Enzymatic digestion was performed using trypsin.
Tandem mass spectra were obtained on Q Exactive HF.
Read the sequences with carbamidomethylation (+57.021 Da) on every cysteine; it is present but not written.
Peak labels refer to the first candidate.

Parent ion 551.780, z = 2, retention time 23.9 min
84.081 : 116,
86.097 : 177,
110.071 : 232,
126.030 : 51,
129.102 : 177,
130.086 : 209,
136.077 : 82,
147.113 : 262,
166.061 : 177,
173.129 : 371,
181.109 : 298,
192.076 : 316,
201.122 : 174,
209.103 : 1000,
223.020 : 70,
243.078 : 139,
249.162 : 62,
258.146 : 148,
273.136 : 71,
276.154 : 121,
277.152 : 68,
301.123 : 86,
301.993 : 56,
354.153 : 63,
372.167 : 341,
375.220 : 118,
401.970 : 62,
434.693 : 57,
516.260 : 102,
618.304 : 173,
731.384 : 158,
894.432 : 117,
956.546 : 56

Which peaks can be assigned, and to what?
* 84.081 = immonium K-NH3
* 86.097 = immonium L/I
* 110.071 = immonium H
* 129.102 = y1-H2O
* 130.086 = y1-NH3
* 136.077 = immonium Y
* 147.113 = y1
* 181.109 = a2
* 209.103 = b2
* 258.146 = y2-H2O
* 276.154 = y2
* 277.152 = internal-YL
* 354.153 = b3-H2O
* 372.167 = b3
* 375.220 = y3
* 516.260 = y9++
* 618.304 = y6
* 731.384 = y7

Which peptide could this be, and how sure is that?
#1 AHYLGADVEK - 99%

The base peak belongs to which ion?
The ion b2 gives the peak at m/z 209.103; it corresponds to the first 2 residues (AH), charge 1+.

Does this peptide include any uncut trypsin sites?
No missed sites.

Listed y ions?
y1, y2, y3, y6, y7 and y9.